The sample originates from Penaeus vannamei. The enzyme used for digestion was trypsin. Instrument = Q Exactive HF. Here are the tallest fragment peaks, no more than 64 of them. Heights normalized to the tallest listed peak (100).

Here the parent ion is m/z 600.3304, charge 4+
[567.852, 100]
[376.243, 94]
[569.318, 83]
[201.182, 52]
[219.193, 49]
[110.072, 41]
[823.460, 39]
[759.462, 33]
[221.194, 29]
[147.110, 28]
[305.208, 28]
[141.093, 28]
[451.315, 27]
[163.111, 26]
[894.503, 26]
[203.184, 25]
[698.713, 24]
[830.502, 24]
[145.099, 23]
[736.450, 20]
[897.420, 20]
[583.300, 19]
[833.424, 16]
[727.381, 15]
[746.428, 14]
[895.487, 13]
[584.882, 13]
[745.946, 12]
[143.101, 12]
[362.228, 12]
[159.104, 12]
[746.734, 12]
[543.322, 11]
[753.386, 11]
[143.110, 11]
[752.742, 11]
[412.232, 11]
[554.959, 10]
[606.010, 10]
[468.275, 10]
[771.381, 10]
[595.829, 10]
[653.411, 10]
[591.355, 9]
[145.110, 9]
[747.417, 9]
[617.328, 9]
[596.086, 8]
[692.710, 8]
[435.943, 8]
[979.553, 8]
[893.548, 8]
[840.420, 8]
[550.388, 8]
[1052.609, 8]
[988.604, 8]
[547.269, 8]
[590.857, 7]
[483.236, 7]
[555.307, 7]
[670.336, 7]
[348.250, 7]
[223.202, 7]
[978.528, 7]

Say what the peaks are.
[(451.315, "y1 +K(itraq8)"), (550.388, "y2 +V"), (736.450, "y4 +GE"), (584.882, "y5++ +K(itraq8)"), (653.411, "y6++ +H"), (435.943, "y6+++"), (745.946, "y8++ +GQ"), (543.322, "y9+++ +H"), (606.010, "y11+++ +ST"), (468.275, "b1 +(itraq8)-Y"), (583.300, "b2 +D"), (670.336, "b3 +S"), (771.381, "b4 +T"), (483.236, "b6++ +HG"), (547.269, "b7++ +Q"), (554.959, "b9+++ +HK(itraq8)"), (753.386, "b4-H2O"), (555.307, "a2"), (595.829, "p-H2O++++"), (596.086, "p-NH3++++"), (110.072, "immonium H")]

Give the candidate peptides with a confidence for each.
(itraq8)-YDSTHGQHK(itraq8)GEVK(itraq8) - 0.90

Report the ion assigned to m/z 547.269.
Peak at m/z 547.269, assigned b7++: the first 7 residues (YDSTHGQ), charge 2+.